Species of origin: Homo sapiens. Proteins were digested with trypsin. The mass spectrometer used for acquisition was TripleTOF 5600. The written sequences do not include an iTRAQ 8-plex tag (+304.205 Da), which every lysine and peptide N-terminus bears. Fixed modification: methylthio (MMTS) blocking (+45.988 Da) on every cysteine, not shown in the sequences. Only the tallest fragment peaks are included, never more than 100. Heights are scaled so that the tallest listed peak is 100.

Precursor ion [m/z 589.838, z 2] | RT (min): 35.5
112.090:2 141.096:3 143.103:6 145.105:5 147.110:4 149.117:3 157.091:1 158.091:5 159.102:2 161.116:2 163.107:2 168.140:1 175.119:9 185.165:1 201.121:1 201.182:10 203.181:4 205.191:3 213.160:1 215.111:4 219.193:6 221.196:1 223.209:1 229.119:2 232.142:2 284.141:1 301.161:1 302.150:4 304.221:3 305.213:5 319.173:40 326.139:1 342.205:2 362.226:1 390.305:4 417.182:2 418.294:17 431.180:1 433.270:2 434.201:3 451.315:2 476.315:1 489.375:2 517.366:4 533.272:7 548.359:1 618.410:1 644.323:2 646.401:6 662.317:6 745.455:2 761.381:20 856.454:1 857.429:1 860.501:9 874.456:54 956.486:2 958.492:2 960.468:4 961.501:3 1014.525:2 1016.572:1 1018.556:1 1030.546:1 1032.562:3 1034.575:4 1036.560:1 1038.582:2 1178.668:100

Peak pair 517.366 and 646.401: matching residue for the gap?
Gap of 129.035 observed, consistent with residue mass 129.043 for glutamate (E).

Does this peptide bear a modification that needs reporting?
No modification to report.

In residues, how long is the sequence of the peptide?
Peptide length = 8 residues.

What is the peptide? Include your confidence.
LVEVDSGR, probability 99%

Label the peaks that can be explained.
158.091 is y_1-17, 175.119 is y_1, 215.111 is y_2-17, 232.142 is y_2, 301.161 is y_3-18, 302.150 is y_3-17, 305.213 is whole tag, 319.173 is y_3, 390.305 is a_1, 418.294 is b_1, 431.180 is int(EVDS), 434.201 is y_4, 489.375 is a_2, 517.366 is b_2, 533.272 is y_5, 618.410 is a_3, 646.401 is b_3, 662.317 is y_6, 761.381 is y_7, 860.501 is b_5, 1178.668 is parent

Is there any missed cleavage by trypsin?
Zero.